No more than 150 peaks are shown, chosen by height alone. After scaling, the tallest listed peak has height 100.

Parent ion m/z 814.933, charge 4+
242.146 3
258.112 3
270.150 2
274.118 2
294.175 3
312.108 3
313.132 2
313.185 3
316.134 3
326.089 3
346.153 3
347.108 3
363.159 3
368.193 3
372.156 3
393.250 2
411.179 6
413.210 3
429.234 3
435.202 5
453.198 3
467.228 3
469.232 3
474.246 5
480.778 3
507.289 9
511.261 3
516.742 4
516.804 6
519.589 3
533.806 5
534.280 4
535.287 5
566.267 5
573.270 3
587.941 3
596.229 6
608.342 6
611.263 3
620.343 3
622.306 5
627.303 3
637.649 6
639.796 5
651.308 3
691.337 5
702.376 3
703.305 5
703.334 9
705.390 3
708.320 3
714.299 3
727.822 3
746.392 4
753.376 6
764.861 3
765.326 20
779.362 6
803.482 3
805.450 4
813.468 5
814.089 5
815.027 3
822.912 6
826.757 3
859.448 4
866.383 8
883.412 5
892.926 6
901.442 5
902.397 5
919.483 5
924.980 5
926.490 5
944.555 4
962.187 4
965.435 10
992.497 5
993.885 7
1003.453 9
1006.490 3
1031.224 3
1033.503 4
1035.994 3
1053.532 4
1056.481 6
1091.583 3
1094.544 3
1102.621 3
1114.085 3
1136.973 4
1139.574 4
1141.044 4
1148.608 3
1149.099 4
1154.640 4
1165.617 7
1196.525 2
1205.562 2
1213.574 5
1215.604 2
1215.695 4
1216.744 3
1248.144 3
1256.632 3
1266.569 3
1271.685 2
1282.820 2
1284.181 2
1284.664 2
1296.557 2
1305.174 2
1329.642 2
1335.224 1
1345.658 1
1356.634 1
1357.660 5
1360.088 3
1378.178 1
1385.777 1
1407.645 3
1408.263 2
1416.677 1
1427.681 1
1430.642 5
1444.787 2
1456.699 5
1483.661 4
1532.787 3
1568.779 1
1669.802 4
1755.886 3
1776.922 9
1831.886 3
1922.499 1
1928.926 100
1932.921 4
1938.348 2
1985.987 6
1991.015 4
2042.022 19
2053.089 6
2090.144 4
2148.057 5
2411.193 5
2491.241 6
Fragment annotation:
b3: 242.146
b10-H2O^2: 507.289
b6-NH3: 573.270
y8: 926.490
b9: 944.555
b11: 1102.621
b12: 1215.695
y16: 1831.886
y17: 1928.926
y18: 2042.022
Proposed peptide: AAVQYGKLLSALLPAEHC(cam)GIHTGSLFFIDK
Estimated confidence: 0.60
Measured neutral mass: 3255.703 Da

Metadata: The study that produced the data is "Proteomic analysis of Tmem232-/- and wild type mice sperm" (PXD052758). Sampled organism(s): Mus musculus. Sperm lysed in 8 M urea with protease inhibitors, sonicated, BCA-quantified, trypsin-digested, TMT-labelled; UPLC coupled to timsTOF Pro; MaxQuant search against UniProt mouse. Sample conditions: material: sperm from caudal epididymis; time: 8 weeks old; multiplexed genotypes: Tmem232 knockout and wild type. Protease: trypsin. The instrument in this experiment was timsTOF Pro. Fragment peaks have been charge-reduced to 1+ wherever their charge could be determined.